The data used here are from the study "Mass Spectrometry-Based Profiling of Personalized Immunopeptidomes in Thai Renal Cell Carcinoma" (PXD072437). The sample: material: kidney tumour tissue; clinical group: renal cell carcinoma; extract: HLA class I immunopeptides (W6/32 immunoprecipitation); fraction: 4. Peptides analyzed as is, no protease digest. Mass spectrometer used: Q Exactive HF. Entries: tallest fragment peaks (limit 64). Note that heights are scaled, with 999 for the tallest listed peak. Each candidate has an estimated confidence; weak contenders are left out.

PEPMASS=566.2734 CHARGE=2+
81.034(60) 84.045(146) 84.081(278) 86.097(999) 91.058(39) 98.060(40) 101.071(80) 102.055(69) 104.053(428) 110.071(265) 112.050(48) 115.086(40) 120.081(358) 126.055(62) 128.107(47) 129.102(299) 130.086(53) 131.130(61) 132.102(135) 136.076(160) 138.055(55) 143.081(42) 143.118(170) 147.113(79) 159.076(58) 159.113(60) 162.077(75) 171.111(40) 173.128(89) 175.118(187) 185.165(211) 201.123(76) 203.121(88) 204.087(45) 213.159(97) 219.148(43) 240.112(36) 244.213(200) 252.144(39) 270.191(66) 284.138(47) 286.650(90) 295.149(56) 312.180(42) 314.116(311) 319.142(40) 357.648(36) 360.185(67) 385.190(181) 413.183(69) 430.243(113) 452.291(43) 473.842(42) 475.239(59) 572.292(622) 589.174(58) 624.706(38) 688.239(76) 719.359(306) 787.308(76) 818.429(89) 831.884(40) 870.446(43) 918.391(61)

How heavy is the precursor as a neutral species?
1130.532 Da, where the mass equals 2 times (m/z − 1.00728).

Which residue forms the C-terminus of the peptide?
The residue is arginine (R).

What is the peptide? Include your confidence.
[-17.0265]-QAMVFPYHR, probability 0.99

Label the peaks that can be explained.
y4: 572.292
imm. M: 104.053
imm. F: 120.081
b3: 314.116
y5: 719.359
imm. H: 110.071
y1: 175.118
a4: 385.190
imm. Y: 136.076
a1: 84.045
y4++: 286.650
y6: 818.429
imm. Q: 101.071
b4: 413.183
y5++: 360.185
y3: 475.239
y2-NH3: 295.149
y2: 312.180

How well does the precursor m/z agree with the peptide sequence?
The mass error is -0.8 ppm, as the calculated m/z is 566.2738.

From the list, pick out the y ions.
y1, y2, y3, y4, y5 and y6.